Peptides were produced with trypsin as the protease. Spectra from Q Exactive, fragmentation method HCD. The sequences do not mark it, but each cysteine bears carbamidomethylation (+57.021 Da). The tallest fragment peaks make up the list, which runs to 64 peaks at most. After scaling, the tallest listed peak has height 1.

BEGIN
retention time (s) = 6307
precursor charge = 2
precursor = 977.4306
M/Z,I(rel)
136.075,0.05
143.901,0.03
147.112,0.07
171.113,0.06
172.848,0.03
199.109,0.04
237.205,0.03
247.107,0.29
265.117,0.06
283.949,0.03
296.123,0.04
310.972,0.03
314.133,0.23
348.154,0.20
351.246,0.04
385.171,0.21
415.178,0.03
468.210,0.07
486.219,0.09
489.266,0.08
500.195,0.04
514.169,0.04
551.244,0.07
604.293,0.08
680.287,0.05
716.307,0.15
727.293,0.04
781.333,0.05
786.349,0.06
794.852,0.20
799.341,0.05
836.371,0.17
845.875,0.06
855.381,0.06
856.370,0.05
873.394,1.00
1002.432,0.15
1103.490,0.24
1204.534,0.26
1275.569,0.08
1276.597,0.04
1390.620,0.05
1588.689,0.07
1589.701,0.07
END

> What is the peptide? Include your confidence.
YTTPTDATTEPGDDENVK [almost certain]

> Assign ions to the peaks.
* 136.075 = Imm-Y
* 147.112 = y(1)
* 171.113 = internal TP-CO
* 199.109 = internal TP
* 247.107 = b(2)-H2O
* 265.117 = b(2)
* 296.123 = internal PTD-H2O
* 314.133 = internal PTD
* 348.154 = b(3)-H2O
* 385.171 = internal PTDA
* 486.219 = internal PTDAT
* 489.266 = y(4)
* 604.293 = y(5)
* 786.349 = y(15)-NH3^2
* 794.852 = y(15)^2
* 836.371 = y(16)-H2O^2
* 855.381 = y(8)-H2O
* 856.370 = y(8)-NH3
* 873.394 = y(8)
* 1002.432 = y(9)
* 1103.490 = y(10)
* 1204.534 = y(11)
* 1275.569 = y(12)
* 1588.689 = y(15)
* 1589.701 = y(15) isotope

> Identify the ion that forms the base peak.
The peak at m/z 873.394 is y(8): the last 8 residues (PGDDENVK), charge 1+.

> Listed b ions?
b2.